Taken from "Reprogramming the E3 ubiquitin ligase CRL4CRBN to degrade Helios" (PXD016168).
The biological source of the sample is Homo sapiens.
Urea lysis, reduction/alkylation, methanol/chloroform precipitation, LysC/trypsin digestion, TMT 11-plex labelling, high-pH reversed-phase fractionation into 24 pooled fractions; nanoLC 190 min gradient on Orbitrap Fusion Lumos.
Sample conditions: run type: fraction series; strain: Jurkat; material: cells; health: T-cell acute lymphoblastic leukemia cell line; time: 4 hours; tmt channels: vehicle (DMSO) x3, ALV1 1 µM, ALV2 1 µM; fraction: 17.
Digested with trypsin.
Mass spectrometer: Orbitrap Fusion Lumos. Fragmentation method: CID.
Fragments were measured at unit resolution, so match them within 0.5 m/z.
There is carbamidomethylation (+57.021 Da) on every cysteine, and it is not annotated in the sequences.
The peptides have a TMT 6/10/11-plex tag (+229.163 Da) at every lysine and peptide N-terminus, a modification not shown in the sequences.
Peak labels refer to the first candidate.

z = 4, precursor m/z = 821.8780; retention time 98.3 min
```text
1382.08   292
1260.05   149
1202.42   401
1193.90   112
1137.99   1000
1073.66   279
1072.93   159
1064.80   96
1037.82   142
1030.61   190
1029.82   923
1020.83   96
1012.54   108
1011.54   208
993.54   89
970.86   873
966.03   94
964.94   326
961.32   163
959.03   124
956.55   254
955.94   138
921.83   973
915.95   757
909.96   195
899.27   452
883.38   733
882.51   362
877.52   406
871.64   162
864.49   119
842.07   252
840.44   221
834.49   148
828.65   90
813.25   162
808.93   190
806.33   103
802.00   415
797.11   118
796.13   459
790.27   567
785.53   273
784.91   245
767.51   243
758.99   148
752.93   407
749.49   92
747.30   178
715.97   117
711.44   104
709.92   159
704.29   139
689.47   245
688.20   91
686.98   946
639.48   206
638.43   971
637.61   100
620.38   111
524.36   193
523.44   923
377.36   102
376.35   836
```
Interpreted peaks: 376.35 y1; 523.44 y2; 638.43 y3; 767.51 y4; 882.51 y5; 1011.54 y6; 802.00 y11++; 689.47 b4; 711.44 b11++; 784.91 b12++; 842.07 b13++; 899.27 b14++; 1029.82 b16++; 1137.99 b18++; 1202.42 b19++; 1382.08 b22++; 620.38 y3-H2O; 749.49 y4-H2O; 864.49 y5-H2O; 993.54 y6-H2O; 955.94 b15++ or y22-H2O+++; 377.36 y1 isotope; 524.36 y2 isotope; 639.48 y3 isotope; 1012.54 y6 isotope
Putative peptide: DGTWPSAQLHVM(+15.99)NNNM(+15.99)SEEDEDFK
Probability correct: 99%
Formula: C133[13C]8H212N34[15N]2O50S2; Share of listed intensity explained: 45%; Bonds covered: 12 of 23; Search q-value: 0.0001; From protein: Ubiquitin carboxyl-terminal hydrolase 11 (USP11, P51784); Position in protein: 280-303